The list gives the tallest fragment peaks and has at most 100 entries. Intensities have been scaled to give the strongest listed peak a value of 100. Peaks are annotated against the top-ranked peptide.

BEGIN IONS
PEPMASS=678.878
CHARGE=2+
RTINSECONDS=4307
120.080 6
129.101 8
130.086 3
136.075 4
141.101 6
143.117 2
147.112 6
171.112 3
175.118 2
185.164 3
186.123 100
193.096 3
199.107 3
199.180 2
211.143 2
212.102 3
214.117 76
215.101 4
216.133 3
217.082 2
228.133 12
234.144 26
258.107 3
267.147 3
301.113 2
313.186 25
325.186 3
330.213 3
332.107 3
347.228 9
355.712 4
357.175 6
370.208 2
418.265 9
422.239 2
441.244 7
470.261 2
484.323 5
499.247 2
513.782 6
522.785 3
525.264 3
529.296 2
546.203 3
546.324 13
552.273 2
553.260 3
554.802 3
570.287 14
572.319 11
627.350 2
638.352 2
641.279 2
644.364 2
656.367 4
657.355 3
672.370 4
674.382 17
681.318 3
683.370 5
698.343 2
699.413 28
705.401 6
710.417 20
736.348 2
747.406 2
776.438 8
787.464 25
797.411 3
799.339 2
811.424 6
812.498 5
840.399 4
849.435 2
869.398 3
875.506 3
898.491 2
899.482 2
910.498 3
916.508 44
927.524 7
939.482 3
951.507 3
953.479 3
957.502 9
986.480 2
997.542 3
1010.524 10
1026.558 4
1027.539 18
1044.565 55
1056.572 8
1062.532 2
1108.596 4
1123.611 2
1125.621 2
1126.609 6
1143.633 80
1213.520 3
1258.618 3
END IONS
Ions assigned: 147.112 -> y1 +K; 234.144 -> y2 +S; 347.228 -> y3 +I; 418.265 -> y4 +A; 546.324 -> y5 +Q; 674.382 -> y6 +Q; 787.464 -> y7 +L; 916.508 -> y8 +E; 1044.565 -> y9 +Q; 522.785 -> y9^2; 1143.633 -> y10 +V; 572.319 -> y10^2; 214.117 -> b2 +(+57.02)-GV; 313.186 -> b3 +V; 441.244 -> b4 +Q; 570.287 -> b5 +E; 683.370 -> b6 +L; 811.424 -> b7 +Q; 939.482 -> b8 +Q; 1010.524 -> b9 +A; 1123.611 -> b10 +I; 129.101 -> y1-H2O; 130.086 -> y1-NH3; 216.133 -> y2-H2O; 529.296 -> y5-NH3; 656.367 -> y6-H2O; 657.355 -> y6-NH3; 898.491 -> y8-H2O; 899.482 -> y8-NH3; 1026.558 -> y9-H2O; 1027.539 -> y9-NH3; 513.782 -> y9-H2O^2; 1125.621 -> y10-H2O; 1126.609 -> y10-NH3; 552.273 -> b5-H2O; 553.260 -> b5-NH3; 186.123 -> a2; 228.133 -> int VQ; 258.107 -> int QE; 357.175 -> int VQE; 370.208 -> int LQQ; 470.261 -> int VQEL; 499.247 -> int QELQ
Possible peptides:
1) (+57.02)-GVVQELQQAISK [0.55]
2) something unlisted [0.45]
Observed mass: 1355.741 Da

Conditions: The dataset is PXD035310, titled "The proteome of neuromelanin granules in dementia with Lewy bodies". The sample is from Homo sapiens. Proteins were subjected to digestion with trypsin. Recorded with HCD fragmentation (instrument: Orbitrap Fusion Lumos).